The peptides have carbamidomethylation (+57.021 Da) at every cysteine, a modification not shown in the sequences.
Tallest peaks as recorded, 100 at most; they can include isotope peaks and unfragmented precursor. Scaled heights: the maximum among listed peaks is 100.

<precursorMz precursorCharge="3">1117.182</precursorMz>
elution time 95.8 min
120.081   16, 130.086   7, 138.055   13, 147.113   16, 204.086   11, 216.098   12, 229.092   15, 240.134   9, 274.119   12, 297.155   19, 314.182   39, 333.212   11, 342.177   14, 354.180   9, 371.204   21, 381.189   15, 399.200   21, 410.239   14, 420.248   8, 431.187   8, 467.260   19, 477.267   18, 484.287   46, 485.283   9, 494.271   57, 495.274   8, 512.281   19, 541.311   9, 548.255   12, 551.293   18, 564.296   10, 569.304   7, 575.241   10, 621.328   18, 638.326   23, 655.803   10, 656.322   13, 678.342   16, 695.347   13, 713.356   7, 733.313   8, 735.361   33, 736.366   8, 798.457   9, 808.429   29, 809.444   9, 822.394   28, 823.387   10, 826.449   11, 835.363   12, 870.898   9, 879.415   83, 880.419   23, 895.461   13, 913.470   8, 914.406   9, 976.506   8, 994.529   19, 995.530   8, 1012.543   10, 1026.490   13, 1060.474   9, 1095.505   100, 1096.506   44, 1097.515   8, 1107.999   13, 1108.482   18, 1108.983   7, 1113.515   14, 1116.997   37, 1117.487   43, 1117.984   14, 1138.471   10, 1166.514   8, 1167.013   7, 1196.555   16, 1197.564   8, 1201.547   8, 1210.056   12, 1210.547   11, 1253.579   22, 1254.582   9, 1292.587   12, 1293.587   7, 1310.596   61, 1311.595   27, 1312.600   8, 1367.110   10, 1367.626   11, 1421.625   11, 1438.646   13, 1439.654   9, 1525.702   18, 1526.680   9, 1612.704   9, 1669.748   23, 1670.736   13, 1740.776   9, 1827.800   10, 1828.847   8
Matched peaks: nothing assigned
Peptide: no reliable match

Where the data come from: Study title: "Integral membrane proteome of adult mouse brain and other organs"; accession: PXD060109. The sample comes from Mus musculus. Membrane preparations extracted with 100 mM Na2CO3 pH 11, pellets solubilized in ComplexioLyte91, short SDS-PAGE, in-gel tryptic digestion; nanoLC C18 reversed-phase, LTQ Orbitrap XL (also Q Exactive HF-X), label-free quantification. Experimental condition: genotype: wild type; material: bladder; extract: integral membrane fraction (carbonate-extracted); time: adult. The peptides come from proteins digested with trypsin.